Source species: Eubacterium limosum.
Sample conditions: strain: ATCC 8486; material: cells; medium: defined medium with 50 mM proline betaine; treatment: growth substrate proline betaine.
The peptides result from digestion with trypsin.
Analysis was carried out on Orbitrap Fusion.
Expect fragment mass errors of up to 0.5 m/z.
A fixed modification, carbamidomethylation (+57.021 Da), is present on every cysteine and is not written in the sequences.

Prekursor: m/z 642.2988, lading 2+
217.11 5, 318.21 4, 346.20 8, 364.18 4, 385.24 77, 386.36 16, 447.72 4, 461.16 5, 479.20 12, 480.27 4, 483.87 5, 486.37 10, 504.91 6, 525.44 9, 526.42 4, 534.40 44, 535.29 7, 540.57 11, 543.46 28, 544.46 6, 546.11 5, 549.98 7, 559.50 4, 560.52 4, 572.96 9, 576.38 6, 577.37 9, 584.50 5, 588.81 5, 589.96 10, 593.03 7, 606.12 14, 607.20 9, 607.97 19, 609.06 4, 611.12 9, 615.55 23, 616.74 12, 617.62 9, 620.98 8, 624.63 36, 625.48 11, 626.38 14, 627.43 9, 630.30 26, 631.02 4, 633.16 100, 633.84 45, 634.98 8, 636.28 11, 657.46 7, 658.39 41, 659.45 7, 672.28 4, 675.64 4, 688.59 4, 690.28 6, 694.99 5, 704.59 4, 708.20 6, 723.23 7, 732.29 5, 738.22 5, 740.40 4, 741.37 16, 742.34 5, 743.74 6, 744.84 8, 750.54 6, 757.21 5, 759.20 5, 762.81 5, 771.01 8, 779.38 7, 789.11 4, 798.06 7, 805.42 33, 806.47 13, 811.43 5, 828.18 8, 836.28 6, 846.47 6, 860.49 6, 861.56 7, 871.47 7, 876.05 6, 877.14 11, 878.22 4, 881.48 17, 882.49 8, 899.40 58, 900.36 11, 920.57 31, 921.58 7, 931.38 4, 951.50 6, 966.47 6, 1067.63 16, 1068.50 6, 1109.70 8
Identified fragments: {"633.16": "parent-H2O(2+)", "385.24": "y3", "899.40": "b8", "534.40": "y9(2+)", "658.39": "y6", "805.42": "y7", "920.57": "y8", "543.46": "y5", "881.48": "b8-H2O", "386.36": "y3+i", "1067.63": "y9", "741.37": "b6", "626.38": "b5", "806.47": "y7+i", "479.20": "b4", "900.36": "b8+i", "486.37": "y4", "525.44": "y5-H2O or y9-H2O(2+)", "346.20": "b3-H2O", "882.49": "b8-H2O+i", "921.58": "y8+i", "723.23": "b6-H2O", "659.45": "y6+i", "544.46": "y5+i", "1068.50": "y9+i", "217.11": "b2", "742.34": "b6+i", "480.27": "b4+i", "364.18": "b3"}
Assignment: DTFDFDGTPIR
Posterior probability: 99%
Mods: none; Molecular formula: C57H82N14O20; Precursor error: +0.1 ppm; Intensity explained: 52%; Backbone bonds with an ion: 7 of 10; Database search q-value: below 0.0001; Protein match: GTPase Der (der, A0AAC9W401); Species: Eubacterium limosum; Residues the ladder does not order: D1-T2, P9-R11